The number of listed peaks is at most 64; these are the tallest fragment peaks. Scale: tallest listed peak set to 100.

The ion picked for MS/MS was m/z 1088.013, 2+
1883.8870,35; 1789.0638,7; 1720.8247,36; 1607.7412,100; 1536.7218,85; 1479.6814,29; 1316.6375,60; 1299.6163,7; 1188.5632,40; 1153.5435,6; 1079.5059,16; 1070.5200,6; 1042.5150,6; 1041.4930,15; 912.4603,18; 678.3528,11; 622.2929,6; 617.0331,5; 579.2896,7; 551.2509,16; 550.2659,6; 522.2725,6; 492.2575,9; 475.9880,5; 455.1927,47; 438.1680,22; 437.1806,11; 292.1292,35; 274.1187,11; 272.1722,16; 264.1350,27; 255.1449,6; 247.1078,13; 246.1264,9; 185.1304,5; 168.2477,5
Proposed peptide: QYYLAGYQFESFVSGYPR (99%)
Modifications: none | Chemical formula: C104H139N23O29 | Explained intensity: 91% | Cleavages seen: 13 of 17 | Neutral mass: 2174.011 Da | Order not shown by the fragments: Q1-Y2, S11-F12, G15-Y16, P17-R18
Explained peaks: {"1607.74": "y14", "1536.72": "y13", "1316.64": "y11", "455.19": "b3", "1188.56": "y10", "1720.82": "y15", "292.13": "b2", "1883.89": "y16", "1479.68": "y12", "264.14": "a2", "438.17": "b3-NH3", "912.46": "y8", "551.25": "b4-NH3", "1079.51": "prec-NH3(2+)", "272.17": "y2", "1041.49": "y9", "678.35": "y6", "437.18": "b3-H2O", "274.12": "b2-H2O", "492.26": "y4", "1299.62": "y11-NH3", "579.29": "y5", "622.29": "b5-NH3", "255.14": "y2-NH3", "550.27": "b4-H2O", "185.13": "internal LA"}

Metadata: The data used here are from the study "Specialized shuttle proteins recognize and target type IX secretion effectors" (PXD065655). Sampled organism(s): Flavobacterium johnsoniae. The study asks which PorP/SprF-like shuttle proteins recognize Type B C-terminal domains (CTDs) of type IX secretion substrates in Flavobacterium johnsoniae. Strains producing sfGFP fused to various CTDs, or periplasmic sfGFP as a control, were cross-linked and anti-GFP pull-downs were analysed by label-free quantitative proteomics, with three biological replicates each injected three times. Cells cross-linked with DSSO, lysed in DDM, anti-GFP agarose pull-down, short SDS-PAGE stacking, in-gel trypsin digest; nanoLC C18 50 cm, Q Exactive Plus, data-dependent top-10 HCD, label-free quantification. Sample details: strain: CJ1827 (streptomycin-resistant derivative of ATCC 17061); material: cell lysate; medium: Casitone Yeast Extract (CYE); extract: anti-GFP co-immunoprecipitation after DSSO cross-linking. The digest was prepared with trypsin. Measurements were performed with Q Exactive Plus as the instrument. Processing: isotope clusters collapsed and converted to charge 1; other peaks left as measured.